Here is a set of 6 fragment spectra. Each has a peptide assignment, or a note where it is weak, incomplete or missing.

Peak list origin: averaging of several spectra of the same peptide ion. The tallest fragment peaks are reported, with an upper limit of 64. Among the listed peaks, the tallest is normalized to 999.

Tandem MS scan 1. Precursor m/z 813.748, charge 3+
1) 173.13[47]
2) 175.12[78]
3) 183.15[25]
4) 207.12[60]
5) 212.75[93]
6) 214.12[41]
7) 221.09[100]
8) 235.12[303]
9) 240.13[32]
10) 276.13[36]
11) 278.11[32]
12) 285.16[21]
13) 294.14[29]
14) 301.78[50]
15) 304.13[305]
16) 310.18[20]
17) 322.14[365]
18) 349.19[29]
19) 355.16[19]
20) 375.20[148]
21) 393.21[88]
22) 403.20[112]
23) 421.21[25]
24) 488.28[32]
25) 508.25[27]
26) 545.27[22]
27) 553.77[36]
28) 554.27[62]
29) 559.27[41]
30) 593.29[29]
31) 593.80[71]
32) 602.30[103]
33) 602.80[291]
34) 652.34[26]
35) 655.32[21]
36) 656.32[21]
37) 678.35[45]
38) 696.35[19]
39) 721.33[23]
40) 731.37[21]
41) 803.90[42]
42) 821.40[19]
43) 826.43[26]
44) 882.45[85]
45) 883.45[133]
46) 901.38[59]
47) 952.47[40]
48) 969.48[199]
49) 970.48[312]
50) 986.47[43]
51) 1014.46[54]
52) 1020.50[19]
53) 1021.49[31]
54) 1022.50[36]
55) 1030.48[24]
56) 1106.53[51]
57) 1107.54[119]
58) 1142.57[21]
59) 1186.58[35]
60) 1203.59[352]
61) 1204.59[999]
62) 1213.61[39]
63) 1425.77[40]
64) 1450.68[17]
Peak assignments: 375.20 [y3], 488.28 [y4], 1425.77 [y13], 901.38 [b8], 1014.46 [b9], 986.47 [a9]
First choice: MDRDPGTQIPLDSNGQLILNNK
How sure: weak, 60%
Other possibilities: none in contention

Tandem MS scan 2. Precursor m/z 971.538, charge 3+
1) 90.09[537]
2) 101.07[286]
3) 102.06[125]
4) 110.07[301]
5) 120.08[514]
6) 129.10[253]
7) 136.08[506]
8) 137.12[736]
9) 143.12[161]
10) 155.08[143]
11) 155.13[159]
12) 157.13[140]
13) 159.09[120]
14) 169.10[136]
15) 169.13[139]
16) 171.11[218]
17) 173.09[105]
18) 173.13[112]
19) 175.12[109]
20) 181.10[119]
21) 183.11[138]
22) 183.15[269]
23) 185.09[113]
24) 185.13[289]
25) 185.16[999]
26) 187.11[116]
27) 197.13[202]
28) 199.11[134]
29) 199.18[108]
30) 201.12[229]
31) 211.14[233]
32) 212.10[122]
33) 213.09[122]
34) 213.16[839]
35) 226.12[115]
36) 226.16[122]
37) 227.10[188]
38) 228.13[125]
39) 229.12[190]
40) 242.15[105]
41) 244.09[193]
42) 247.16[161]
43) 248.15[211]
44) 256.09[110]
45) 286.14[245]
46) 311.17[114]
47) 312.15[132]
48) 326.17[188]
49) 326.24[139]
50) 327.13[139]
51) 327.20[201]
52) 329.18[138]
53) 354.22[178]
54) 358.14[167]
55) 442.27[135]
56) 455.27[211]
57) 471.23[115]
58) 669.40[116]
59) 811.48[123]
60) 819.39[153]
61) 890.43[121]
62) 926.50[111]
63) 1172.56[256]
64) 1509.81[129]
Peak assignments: 155.13 [y1], 226.16 [y2], 354.22 [y4], 455.27 [y5], 669.40 [y7], 811.48 [y9], 926.50 [y10], 1509.81 [y15], 213.16 [b2], 326.24 [b3], 137.12 [y1-H2O], 185.16 [a2], 244.09 [internal-ADG], 286.14 [internal-DGL], 358.14 [internal-PEM], 471.23 [internal-PEMI], 101.07 [Imm-Q], 102.06 [Imm-E]
First choice: LVLADGLIDASAQK[Label:13C(6)15N(2)]PEMIIDAATLTGAAK[Label:13C(6)15N(2)]
How sure: strong, 90%
Other possibilities: none in contention
Order taken from the database: L1-V2, A4-K14, P15-I19, T23-L24, G26-A27

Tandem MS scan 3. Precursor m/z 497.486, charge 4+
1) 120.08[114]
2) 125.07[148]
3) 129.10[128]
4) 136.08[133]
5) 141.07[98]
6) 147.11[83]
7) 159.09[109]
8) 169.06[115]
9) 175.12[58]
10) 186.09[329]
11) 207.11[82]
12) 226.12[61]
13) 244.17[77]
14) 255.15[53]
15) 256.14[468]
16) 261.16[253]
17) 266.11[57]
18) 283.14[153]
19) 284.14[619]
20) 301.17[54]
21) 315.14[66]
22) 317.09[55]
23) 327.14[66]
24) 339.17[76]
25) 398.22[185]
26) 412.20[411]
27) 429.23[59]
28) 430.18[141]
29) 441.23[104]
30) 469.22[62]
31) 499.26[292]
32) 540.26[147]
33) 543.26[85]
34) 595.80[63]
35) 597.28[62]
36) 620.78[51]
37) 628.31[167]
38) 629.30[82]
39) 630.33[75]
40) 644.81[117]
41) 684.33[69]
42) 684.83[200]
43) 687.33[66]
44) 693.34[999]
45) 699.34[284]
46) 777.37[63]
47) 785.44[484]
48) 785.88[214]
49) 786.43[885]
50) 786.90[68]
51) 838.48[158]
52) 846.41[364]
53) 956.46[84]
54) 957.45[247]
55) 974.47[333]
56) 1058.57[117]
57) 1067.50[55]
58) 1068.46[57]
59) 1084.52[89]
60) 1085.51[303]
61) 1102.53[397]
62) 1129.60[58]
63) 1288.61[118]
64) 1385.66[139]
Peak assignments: 147.11 [y1], 261.16 [y2], 398.22 [y3], 499.26 [y4], 628.31 [y5], 846.41 [y7], 974.47 [y8], 1102.53 [y9], 1385.66 [y11], 693.34 [y11²⁺], 785.88 [y13²⁺], 129.10 [y1-H2O], 956.46 [y8-H2O], 957.45 [y8-NH3], 1084.52 [y9-H2O], 1085.51 [y9-NH3], 543.26 [y9-NH3²⁺], 684.33 [y11-H2O²⁺], 684.83 [y11-NH3²⁺], 777.37 [y13-NH3²⁺], 186.09 [internal-AN], 256.14 [internal-PW-CO], 283.14 [internal-ANP], 284.14 [internal-PW], 315.14 [internal-WQ], 412.20 [internal-PWQ], 469.22 [internal-ANPW], 540.26 [internal-PWQQ], 687.33 [internal-PWQQF], 120.08 [Imm-F], 159.09 [Imm-W], 629.30 [y5+i]
First choice: QC[Carbamidomethyl]KANPWQQFAETHNK
How sure: very strong, 99%
Other possibilities: none in contention
Order taken from the database: Q1-K3, A4-N5, P6-W7, F10-A11

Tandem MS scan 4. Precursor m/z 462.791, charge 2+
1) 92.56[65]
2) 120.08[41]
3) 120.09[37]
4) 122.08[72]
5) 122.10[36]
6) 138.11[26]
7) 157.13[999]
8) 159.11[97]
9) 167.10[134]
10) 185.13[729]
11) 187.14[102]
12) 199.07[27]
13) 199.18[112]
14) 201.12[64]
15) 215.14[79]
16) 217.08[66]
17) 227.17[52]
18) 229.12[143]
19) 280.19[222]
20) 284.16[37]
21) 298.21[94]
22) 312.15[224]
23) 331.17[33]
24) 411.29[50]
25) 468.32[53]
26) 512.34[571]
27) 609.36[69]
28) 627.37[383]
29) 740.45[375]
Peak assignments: 411.29 [y3], 512.34 [y4], 185.13 [b2], 298.21 [b3], 627.37 [b6], 740.45 [b7], 609.36 [b6-H2O], 157.13 [a2], 187.14 [internal-TL-CO], 199.07 [internal-DT-H2O], 199.18 [internal-LL-CO], 201.12 [internal-LD-CO], 215.14 [internal-TL], 217.08 [internal-DT], 227.17 [internal-LL], 229.12 [internal-LD]
First choice: ALLDTLLR[Label:13C(6)15N(4)]
How sure: very strong, 99%
Other possibilities: none in contention
Order taken from the database: A1-L2

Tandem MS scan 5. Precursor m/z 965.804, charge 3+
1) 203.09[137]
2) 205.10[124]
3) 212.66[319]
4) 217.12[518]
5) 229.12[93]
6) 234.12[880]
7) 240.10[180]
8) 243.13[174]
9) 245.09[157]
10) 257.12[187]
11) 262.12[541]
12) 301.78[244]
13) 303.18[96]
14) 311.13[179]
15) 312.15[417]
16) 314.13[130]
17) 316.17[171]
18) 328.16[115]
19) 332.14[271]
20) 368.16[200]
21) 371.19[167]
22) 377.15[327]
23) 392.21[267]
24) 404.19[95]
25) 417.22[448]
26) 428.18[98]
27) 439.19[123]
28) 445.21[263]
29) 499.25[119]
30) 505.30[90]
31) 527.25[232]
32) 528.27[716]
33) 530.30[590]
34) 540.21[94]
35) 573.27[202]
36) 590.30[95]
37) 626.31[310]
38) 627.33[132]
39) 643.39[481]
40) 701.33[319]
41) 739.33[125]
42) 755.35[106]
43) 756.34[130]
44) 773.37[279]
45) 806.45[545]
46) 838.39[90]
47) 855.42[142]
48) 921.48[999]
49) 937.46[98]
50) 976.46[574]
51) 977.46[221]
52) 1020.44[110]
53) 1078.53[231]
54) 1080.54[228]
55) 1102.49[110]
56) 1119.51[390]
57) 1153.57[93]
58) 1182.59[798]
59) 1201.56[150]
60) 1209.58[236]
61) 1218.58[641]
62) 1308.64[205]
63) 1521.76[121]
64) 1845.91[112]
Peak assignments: 392.21 [y4], 505.30 [y5], 1080.54 [y10], 1209.58 [y11], 1308.64 [y12], 1521.76 [y14], 217.12 [y2-NH3], 1845.91 [y17-H2O]
First choice: [Methylthio]-S[Methylthio]GIQVRLGEDNINVVEGNEQFISASK
How sure: weak, 60%
Other possibilities: none in contention

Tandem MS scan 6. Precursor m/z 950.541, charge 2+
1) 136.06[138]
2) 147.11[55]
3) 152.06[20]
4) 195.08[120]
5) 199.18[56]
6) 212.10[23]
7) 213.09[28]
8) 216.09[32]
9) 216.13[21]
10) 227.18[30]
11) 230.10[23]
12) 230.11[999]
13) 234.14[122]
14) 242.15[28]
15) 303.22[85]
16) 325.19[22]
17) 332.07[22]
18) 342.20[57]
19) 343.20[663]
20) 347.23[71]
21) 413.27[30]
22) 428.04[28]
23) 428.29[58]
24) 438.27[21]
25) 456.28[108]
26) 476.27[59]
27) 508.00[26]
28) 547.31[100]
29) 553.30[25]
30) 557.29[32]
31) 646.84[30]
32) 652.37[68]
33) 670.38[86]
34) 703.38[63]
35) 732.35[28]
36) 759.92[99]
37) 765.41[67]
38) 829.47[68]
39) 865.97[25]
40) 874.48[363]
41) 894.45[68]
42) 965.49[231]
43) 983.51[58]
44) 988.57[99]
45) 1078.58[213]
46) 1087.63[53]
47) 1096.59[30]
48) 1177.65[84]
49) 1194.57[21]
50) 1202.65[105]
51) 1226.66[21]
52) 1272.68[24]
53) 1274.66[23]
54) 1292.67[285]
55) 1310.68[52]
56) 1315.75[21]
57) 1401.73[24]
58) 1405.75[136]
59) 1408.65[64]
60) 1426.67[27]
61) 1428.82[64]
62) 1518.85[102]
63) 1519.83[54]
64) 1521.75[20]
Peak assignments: 147.11 [y1], 234.14 [y2], 347.23 [y3], 476.27 [y4], 547.31 [y5], 988.57 [y9], 1087.63 [y10], 1202.65 [y11], 1315.75 [y12], 1428.82 [y13], 829.47 [y15²⁺], 216.13 [y2-H2O]
First choice: NKTQLIDVIAEKAELSK
How sure: strong, 90%
Other possibilities: none in contention
Order taken from the database: N1-K2, T3-Q4, I9-K12

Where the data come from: The sample was taken from Escherichia coli. Fragmentation was done with HCD.